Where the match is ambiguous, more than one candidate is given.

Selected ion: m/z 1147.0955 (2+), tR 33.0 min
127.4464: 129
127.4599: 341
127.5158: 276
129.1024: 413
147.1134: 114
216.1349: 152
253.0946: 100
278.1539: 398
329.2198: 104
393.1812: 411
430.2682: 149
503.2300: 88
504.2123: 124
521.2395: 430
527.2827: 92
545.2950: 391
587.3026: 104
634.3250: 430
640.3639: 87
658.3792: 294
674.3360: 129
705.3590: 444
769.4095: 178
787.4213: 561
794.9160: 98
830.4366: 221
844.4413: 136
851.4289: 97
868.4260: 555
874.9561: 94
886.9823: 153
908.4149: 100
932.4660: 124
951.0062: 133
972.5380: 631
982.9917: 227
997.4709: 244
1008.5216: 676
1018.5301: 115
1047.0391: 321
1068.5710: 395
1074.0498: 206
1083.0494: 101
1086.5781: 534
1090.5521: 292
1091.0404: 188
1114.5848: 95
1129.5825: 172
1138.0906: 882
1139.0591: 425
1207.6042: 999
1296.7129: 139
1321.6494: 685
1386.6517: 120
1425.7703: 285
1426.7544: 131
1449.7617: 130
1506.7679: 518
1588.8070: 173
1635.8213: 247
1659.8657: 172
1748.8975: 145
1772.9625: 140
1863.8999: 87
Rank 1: ISKTDLEGKNPLEYALQDMK
How sure: 99%
Other contenders: none close
Molecular formula: C100H165N25O34S; Theoretical neutral mass: 2292.1671 Da; Backbone bonds with an ion: 18 of 19; Protein: Small ribosomal subunit protein uS13 (rps13, Q6LXN1); Protein positions: 12-31; Measured neutral mass: 2292.176 Da; Stretches of unproven order: P11-L12
Matched peaks: 147.1134 = y1, 278.1539 = y2, 393.1812 = y3, 521.2395 = y4, 634.3250 = y5, 705.3590 = y6, 868.4260 = y7, 997.4709 = y8, 1207.6042 = y10, 1321.6494 = y11, 1449.7617 = y12, 1506.7679 = y13, 1635.8213 = y14, 1748.8975 = y15, 874.9561 = y15++, 932.4660 = y16++, 982.9917 = y17++, 1047.0391 = y18++, 1090.5521 = y19++, 329.2198 = b3, 430.2682 = b4, 545.2950 = b5, 658.3792 = b6, 787.4213 = b7, 844.4413 = b8, 972.5380 = b9, 1086.5781 = b10, 1296.7129 = b12, 1425.7703 = b13, 794.9160 = b14++, 1659.8657 = b15, 830.4366 = b15++, 1772.9625 = b16, 886.9823 = b16++, 951.0062 = b17++, 1008.5216 = b18++, 1074.0498 = b19++, 129.1024 = y1-H2O, 503.2300 = y4-H2O, 504.2123 = y4-NH3, 527.2827 = b5-H2O, 640.3639 = b6-H2O, 769.4095 = b7-H2O, 1068.5710 = b10-H2O, 1138.0906 = precursor-H2O++, 216.1349 = internal SK

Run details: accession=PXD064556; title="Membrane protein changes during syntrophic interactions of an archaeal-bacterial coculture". Organisms in this study: Nitratidesulfovibrio vulgaris str. Hildenborough and Methanococcus maripaludis S2. The sample was digested using trypsin. Instrument used: Orbitrap Exploris 480. Fragmentation used: HCD.